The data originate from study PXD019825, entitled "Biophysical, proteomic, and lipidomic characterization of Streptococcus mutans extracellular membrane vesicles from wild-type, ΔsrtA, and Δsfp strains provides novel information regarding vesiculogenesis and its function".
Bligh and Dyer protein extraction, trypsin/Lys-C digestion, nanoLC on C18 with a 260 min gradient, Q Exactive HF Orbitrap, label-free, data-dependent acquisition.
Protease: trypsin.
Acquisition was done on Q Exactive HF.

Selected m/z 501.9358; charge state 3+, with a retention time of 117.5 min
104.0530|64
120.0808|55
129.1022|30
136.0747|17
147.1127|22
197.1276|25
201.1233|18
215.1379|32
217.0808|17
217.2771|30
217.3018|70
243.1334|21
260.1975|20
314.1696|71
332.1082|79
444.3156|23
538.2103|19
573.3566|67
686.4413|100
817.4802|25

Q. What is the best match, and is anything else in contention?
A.
1. ELSEDIMLEALLK, secure

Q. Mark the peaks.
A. 104.0530 imm. M | 129.1022 y1-H2O | 147.1127 y1 | 201.1233 internal LS | 215.1379 a2 | 217.0808 internal SE | 243.1334 b2 | 260.1975 y2 | 314.1696 internal LEA | 332.1082 internal SED | 444.3156 y4 | 573.3566 y5 | 686.4413 y6 | 817.4802 y7

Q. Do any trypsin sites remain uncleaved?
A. No.

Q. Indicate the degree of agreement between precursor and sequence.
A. Against the calculated m/z of 501.9373, the error is -3.1 ppm.

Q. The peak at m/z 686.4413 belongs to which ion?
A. The ion y6 gives the peak at m/z 686.4413; it corresponds to the last 6 residues (LEALLK), charge 1+.